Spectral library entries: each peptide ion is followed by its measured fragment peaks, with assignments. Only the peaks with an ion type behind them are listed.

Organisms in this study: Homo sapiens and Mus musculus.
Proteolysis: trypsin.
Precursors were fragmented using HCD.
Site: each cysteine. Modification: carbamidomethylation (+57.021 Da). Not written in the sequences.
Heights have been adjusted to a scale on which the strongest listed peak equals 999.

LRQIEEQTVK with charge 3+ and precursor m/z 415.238
- 129.102 <471> (y1-H2O)
- 130.086 <332> (y1-NH3)
- 147.113 <710> (y1)
- 199.628 <149> (b3 2+)
- 246.181 <232> (y2)
- 253.166 <287> (b2-NH3)
- 270.192 <373> (b2)
- 347.230 <233> (y3)
- 370.256 <255> (a3)
- 398.251 <999> (b3)
- 458.260 <232> (y4-NH3)
- 475.287 <218> (y4)
- 483.340 <271> (a4)
- 511.335 <635> (b4)
- 556.810 <150> (y9-H2O 2+)
- 586.322 <214> (y5-H2O)
- 604.334 <726> (y5)
- 640.376 <333> (b5)
- 715.367 <596> (y6-H2O)
- 733.379 <350> (y6)
Est. probability: 99%

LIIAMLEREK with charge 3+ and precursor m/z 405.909
- 129.102 <511> (y1-H2O)
- 130.086 <440> (y1-NH3)
- 147.112 <789> (y1)
- 199.180 <999> (a2)
- 227.175 <239> (b2)
- 430.225 <321> (y7-NH3 2+)
- 438.733 <299> (y7 2+)
- 495.275 <260> (y8 2+)
- 674.383 <460> (y5)
- 805.421 <664> (y6)
- 876.460 <880> (y7)
Est. probability: 99%

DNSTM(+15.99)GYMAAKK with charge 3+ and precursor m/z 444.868
- 129.102 <703> (y1-H2O)
- 130.086 <173> (y1-NH3)
- 136.076 <999> (imm Y)
- 143.081 <122> (int AA)
- 147.113 <320> (y1)
- 161.093 <117> (int ST-CO)
- 189.087 <98> (int ST)
- 200.139 <119> (int AK)
- 202.084 <93> (a2)
- 213.051 <108> (b2-NH3)
- 230.078 <198> (b2)
- 275.207 <153> (y2)
- 346.243 <98> (y3)
- 417.284 <318> (y4)
- 426.228 <170> (y8-CH4SO 2+)
- 458.228 <103> (y8 2+)
- 548.321 <203> (y5)
- 768.408 <240> (y7)
Est. probability: 99%

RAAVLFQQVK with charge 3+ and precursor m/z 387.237
- 120.081 <999> (imm F)
- 129.102 <132> (y1-H2O)
- 130.086 <86> (y1-NH3)
- 147.113 <165> (y1)
- 242.149 <28> (int AAV)
- 246.181 <65> (y2)
- 257.124 <47> (int QQ)
- 271.187 <87> (a3)
- 276.134 <109> (int FQ)
- 299.182 <327> (b3)
- 316.674 <17> (y5-NH3 2+)
- 325.187 <37> (y5 2+)
- 357.213 <104> (y3-NH3)
- 370.256 <393> (a4)
- 374.240 <80> (y3)
- 398.251 <925> (b4)
- 404.192 <110> (int FQQ)
- 483.340 <199> (a5)
- 485.273 <227> (y4-NH3)
- 502.300 <137> (y4)
- 511.335 <449> (b5)
- 630.407 <24> (a6)
- 649.366 <405> (y5)
- 658.406 <46> (b6)
- 762.452 <67> (y6)
Est. probability: 99%

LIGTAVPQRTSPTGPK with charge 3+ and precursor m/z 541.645
- 129.102 <21> (y1-H2O)
- 141.066 <14> (int GT-H2O)
- 147.112 <15> (y1)
- 155.081 <15> (int GP)
- 159.076 <12> (int GT)
- 173.092 <14> (int TA)
- 199.180 <604> (a2)
- 212.103 <158> (int GTA-H2O)
- 226.155 <13> (y2-H2O)
- 227.175 <114> (b2)
- 230.113 <71> (int GTA)
- 244.165 <56> (y2)
- 283.176 <15> (y3-H2O)
- 284.197 <15> (b3)
- 301.187 <90> (y3)
- 329.182 <36> (int GTAV)
- 343.200 <12> (int IGTA)
- 499.292 <34> (y5)
- 525.790 <11> (y10-H2O 2+)
- 526.281 <29> (y10-NH3 2+)
- 534.793 <210> (y10 2+)
- 584.328 <54> (y11 2+)
- 619.847 <69> (y12 2+)
- 670.368 <66> (y13 2+)
- 689.874 <124> (y14-H2O 2+)
- 698.880 <999> (y14 2+)
- 746.421 <31> (y15-H2O 2+)
- 746.910 <22> (y15-NH3 2+)
- 755.424 <101> (y15 2+)
- 755.925 <106> (y15 2+ isotope)
- 971.537 <13> (y9)
- 1050.566 <16> (y10-H2O)
- 1051.550 <44> (y10-NH3)
- 1068.579 <342> (y10)
Est. probability: 99%